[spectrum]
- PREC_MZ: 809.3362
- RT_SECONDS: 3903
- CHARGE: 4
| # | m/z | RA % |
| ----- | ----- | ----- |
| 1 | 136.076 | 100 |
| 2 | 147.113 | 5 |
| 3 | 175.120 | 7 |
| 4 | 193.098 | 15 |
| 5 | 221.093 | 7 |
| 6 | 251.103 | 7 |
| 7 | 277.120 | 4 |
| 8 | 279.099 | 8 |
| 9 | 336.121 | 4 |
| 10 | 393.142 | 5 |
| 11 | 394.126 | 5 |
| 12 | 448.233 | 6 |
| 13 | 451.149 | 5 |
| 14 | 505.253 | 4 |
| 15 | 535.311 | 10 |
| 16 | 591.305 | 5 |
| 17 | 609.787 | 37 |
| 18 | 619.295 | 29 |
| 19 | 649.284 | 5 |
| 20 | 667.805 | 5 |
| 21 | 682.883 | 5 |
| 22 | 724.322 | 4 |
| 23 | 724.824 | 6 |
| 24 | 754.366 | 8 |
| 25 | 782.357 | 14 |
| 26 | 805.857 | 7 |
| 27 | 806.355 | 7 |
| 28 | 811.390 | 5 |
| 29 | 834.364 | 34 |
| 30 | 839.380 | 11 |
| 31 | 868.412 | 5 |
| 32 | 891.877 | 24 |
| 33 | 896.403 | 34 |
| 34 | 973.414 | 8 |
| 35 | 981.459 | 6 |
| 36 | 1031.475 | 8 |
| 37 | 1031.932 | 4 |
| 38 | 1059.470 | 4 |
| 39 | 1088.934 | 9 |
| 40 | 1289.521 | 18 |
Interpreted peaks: 136.076 [imm(Y)], 609.787 [y11++], 834.364 [y15++], 896.403 [b10], 619.295 [b7], 891.877 [y16++], 1289.521 [b13], 193.098 [internal YG-CO], 782.357 [b8], 839.380 [b9], 535.311 [y4], 973.414 [y17++], 279.099 [internal YD], 754.366 [a8], 1031.475 [a11], 806.355 [y14++ M+1], 175.120 [y1], 251.103 [internal YD-CO], 805.857 [y14++], 221.093 [internal YG], 724.824 [y13++ M+1], 981.459 [y9-NH3], 448.233 [b4], 394.126 [internal YDD], 868.412 [a10], 811.390 [a9], 591.305 [a7], 393.142 [internal YND], 649.284 [y17+++], 451.149 [internal GYDD], 505.253 [b5], 724.322 [y13++], 336.121 [internal GYD], 1059.470 [b11]
Peptide call: RGAYGGGYGGYDDYN[Deamidated]GYNDGYGFGSDRFGR (prob. 99%)
Formula: C142H184N40O49; Precursor error: +0.7 ppm; Share of listed intensity explained: 93%; Backbone bonds with an ion: 15 of 29; Species: Homo sapiens; Precursor neutral mass: 3233.316 Da; Order not shown by the fragments: R1-Y4, N18-D19, G20-D26, R27-G29

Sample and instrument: Sample species: Homo sapiens. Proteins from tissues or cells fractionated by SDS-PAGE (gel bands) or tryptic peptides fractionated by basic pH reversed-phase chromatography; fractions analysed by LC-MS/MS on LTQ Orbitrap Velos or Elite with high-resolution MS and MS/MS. Experimental condition: clinical group: histologically normal; time: fetal; material: heart; extract: basic reversed-phase peptide fractionation; method: basic reversed-phase fractionation, LTQ Orbitrap Elite; fraction: 20. Proteolytic enzyme: trypsin. The data were collected using HCD fragmentation.